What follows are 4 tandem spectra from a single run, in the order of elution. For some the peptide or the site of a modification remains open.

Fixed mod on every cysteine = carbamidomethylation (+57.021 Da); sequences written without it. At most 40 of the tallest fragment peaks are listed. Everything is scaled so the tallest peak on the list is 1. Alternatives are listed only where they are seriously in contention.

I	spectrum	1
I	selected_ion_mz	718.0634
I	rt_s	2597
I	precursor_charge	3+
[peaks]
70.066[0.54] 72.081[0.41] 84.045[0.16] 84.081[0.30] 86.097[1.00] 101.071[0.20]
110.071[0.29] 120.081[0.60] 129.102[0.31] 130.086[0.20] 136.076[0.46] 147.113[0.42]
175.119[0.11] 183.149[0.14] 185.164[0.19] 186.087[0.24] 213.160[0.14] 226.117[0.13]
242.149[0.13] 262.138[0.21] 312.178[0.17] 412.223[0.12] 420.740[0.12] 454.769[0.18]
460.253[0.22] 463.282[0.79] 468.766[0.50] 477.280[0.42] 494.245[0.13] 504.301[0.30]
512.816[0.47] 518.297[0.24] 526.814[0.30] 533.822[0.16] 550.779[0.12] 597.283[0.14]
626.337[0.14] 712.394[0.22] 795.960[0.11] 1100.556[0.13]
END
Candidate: VRDKLNNLVLFDKATYDK [highly likely]
Labelled peaks:
ion	m/z
y1	147.113
y2	262.138
y5	597.283
y8(2+)	494.245
y9	1100.556
y9(2+)	550.779
b7(2+)	420.740
b8(2+)	477.280
b9(2+)	526.814
y1-H2O	129.102
y1-NH3	130.086
b2-NH3(2+)	120.081
b7-NH3(2+)	412.223
b8-NH3(2+)	468.766
b9-NH3(2+)	518.297
parent-NH3(3+)	712.394
int LV-CO	185.164
int LV	213.160
imm(V)	72.081
imm(K-NH3)	84.081
imm(L/I)	86.097
imm(Y)	136.076

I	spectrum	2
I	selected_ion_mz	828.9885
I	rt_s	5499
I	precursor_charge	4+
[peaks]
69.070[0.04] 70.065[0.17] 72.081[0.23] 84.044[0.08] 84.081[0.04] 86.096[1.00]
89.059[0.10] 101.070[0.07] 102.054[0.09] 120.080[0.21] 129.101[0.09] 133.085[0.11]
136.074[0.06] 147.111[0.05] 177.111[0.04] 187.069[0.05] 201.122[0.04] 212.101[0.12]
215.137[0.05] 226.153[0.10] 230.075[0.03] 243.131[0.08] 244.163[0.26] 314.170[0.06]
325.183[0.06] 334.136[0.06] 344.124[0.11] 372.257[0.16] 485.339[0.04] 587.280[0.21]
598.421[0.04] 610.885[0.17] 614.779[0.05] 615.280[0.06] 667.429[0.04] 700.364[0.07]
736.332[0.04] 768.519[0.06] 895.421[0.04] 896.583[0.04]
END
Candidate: NDEELNKLLGKVTIAQGGVLPNIQAVLLPKK [highly likely]
Labelled peaks:
ion	m/z
y1	147.111
y3	372.257
y4	485.339
y5	598.421
y7	768.519
y8	896.583
y11(2+)	610.885
y12(2+)	667.429
b2	230.075
y1-H2O	129.101
int VT	201.122
int PN	212.101
int TI	215.137
int PK	226.153
int EL	243.131
int LPN	325.183
imm(P)	70.065
imm(V)	72.081
imm(E-H2O)	84.044
imm(K-NH3)	84.081
imm(L/I)	86.096
imm(Q)	101.070
imm(E)	102.054

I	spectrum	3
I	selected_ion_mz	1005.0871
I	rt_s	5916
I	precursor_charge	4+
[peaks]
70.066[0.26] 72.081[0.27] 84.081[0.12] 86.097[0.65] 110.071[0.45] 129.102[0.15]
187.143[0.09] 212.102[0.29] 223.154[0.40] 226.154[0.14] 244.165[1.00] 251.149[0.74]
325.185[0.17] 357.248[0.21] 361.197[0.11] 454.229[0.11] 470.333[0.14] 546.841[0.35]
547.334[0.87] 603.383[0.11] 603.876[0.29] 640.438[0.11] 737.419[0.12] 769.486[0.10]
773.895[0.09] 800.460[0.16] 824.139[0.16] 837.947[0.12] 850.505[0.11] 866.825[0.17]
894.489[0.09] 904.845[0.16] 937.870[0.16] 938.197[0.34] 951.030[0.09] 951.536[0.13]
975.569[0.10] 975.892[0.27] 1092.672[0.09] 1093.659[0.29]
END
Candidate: HLQLAIRNDEELNKLLGKVTIAQGGVLPNIQ(+0.98)AVLLPK [more likely than not]; HLQLAIRNDEELNKLLGKVTIAQGGVLPN(+0.98)IQAVLLPK [less likely]
Labelled peaks for the first candidate:
ion	m/z
y2	244.165
y3	357.248
y4	470.333
y6	640.438
y7	769.486
y10	1093.659
y10(2+)	547.334
y11(2+)	603.876
b2	251.149
b13(2+)	773.895
b14(2+)	837.947
b15(2+)	894.489
b16(2+)	951.030
b21(3+)	800.460
b22(3+)	824.139
b23(3+)	866.825
b25(3+)	904.845
b26(3+)	937.870
b27(3+)	975.569
y1-H2O	129.102
y2-H2O	226.154
b3-H2O	361.197
a2	223.154
int PN	212.102
int LPN	325.185
int PNIQ(+0.98)	454.229
imm(P)	70.066
imm(V)	72.081
imm(K-NH3)	84.081
imm(L/I)	86.097
imm(H)	110.071
b26(3+) M+1	938.197
b16(2+) M+1	951.536

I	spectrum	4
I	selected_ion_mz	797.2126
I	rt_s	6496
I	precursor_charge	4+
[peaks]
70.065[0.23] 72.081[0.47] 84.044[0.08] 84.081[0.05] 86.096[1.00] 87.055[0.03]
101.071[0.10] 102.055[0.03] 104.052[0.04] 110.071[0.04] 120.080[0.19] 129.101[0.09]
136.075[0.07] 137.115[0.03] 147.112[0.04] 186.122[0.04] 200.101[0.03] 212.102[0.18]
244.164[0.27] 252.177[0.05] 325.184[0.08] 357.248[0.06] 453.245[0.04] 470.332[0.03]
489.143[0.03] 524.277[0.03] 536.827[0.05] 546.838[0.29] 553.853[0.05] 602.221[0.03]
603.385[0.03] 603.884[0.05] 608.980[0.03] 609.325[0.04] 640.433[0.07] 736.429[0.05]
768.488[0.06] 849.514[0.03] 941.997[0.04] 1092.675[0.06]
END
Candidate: N(+0.98)DEELNKLLGKVTIAQGGVLPNIQAVLLPK [more likely than not]; NDEELNKLLGKVTIAQGGVLPNIQAVLLPK at M+1 [less likely]
Labelled peaks for the first candidate:
ion	m/z
y1	147.112
y2	244.164
y3	357.248
y4	470.332
y6	640.433
y7	768.488
y10	1092.675
y10(2+)	546.838
y11(2+)	603.385
b4	489.143
b5	602.221
b17(3+)	608.980
y1-H2O	129.101
int GK	186.122
int AQ	200.101
int PN	212.102
int LPN	325.184
int PNIQ	453.245
int PNIQA	524.277
imm(P)	70.065
imm(V)	72.081
imm(E-H2O)	84.044
imm(K-NH3)	84.081
imm(L/I)	86.096
imm(N)	87.055
imm(Q)	101.071
imm(E)	102.055
y11(2+) M+1	603.884

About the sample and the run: The origin of the sample is Homo sapiens. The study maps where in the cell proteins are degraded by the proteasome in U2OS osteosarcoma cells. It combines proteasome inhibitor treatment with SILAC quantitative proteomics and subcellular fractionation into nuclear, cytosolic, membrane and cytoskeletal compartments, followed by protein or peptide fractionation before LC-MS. The digestion used trypsin. The technique used to fragment the peptides was HCD.